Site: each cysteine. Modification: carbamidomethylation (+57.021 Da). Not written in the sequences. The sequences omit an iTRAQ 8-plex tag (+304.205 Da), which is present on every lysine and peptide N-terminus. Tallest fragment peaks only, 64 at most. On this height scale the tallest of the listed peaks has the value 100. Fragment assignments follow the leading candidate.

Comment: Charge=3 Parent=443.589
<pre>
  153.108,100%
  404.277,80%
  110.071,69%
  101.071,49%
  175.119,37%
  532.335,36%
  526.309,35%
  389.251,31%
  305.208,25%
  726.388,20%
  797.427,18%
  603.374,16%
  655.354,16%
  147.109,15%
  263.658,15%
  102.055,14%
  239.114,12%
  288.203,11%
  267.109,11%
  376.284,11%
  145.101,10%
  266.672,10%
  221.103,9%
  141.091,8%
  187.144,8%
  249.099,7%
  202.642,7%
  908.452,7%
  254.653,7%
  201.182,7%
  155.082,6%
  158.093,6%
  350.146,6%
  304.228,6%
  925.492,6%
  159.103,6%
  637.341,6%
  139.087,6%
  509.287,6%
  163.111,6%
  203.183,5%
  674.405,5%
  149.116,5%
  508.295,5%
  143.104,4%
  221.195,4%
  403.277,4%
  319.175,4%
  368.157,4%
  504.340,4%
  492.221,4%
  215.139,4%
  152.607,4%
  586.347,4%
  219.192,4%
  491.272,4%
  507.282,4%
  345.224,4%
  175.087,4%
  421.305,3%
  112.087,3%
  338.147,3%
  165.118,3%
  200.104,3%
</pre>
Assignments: [(175.119, "y_1+ +R"), (288.203, "y_2+ +L"), (389.251, "y_3+ +T"), (526.309, "y_4+ +H"), (263.658, "y_4++"), (655.354, "y_5+ +E"), (726.388, "y_6+ +A"), (797.427, "y_7+ +A"), (925.492, "y_8+ +Q"), (404.277, "b_1+ +V"), (532.335, "b_2+ +Q"), (603.374, "b_3+ +A"), (158.093, "y_1-NH3+"), (508.295, "y_4-H2O+"), (509.287, "y_4-NH3+"), (254.653, "y_4-H2O++"), (637.341, "y_5-H2O+"), (319.175, "y_5-H2O++"), (908.452, "y_8-NH3+"), (586.347, "b_3-NH3+"), (376.284, "a_1+"), (504.340, "a_2+"), (187.144, "internal-TL-CO"), (200.104, "internal-QA"), (215.139, "internal-TL"), (221.103, "internal-HT-H2O"), (239.114, "internal-HT"), (249.099, "internal-EH-H2O"), (267.109, "internal-EH"), (338.147, "internal-AEH"), (350.146, "internal-EHT-H2O"), (368.157, "internal-EHT"), (101.071, "immonium Q"), (102.055, "immonium E"), (110.071, "immonium H"), (112.087, "immonium R-NH3")]
ID: VQAAEHTLR
Confidence: firm, 99%
Modified residues: only the fixed ones
Molecular formula: C50[13C]7H97N18[15N]O17
Theoretical neutral mass: 1327.7515 Da
Source protein: Ubiquitin-like modifier-activating enzyme 5 (UBA5, A0A452FIL8)
Location: 128-136
Organism: Capra hircus
Precursor neutral mass: 1327.745 Da

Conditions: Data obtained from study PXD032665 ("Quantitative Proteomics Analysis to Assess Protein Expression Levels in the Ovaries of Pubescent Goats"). The sample derives from Capra hircus. The sample: strain: Anhui white goat; material: ovary; itraq mix: prepubertal and pubertal ovaries. Proteolytic enzyme: trypsin. The data come from Q Exactive HF.